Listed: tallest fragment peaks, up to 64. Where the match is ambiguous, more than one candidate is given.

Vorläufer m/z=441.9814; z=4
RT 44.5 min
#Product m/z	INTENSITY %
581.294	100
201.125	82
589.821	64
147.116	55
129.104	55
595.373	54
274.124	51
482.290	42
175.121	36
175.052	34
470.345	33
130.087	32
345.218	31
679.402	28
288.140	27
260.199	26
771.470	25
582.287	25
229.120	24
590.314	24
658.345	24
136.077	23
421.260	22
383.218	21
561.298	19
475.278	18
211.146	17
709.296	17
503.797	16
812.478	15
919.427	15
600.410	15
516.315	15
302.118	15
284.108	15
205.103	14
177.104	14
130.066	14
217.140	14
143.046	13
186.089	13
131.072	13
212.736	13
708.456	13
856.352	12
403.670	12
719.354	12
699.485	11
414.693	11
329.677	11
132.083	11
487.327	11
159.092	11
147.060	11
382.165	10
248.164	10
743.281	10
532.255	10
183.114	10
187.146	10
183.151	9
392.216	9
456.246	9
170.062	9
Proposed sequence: DLVGMGHHFLPSEPTK [90%]
Calculated monoisotopic mass: 1763.8665 Da
Precursor mass error: +17.0 ppm
Backbone bonds with an ion: 7 of 15
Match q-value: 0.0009
Precursor neutral mass: 1763.896 Da
Peak labels: 129.104 (y_1-18) | 130.087 (y_1-17) | 147.116 (y_1) | 201.125 (a_2) | 229.120 (b_2) | 248.164 (y_2) | 329.677 (y_6^2) | 345.218 (y_3) | 456.246 (y_4-18) | 561.298 (y_5) | 658.345 (y_6) | 719.354 (y_13^2)

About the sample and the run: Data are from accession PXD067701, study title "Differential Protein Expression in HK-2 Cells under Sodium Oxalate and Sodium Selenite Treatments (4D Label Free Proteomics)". Sample organism: Homo sapiens. Conditions of this sample: strain: HK-2; material: cells; treatment: sodium oxalate. Digested with trypsin. Instrument: Q Exactive (fragmentation by HCD).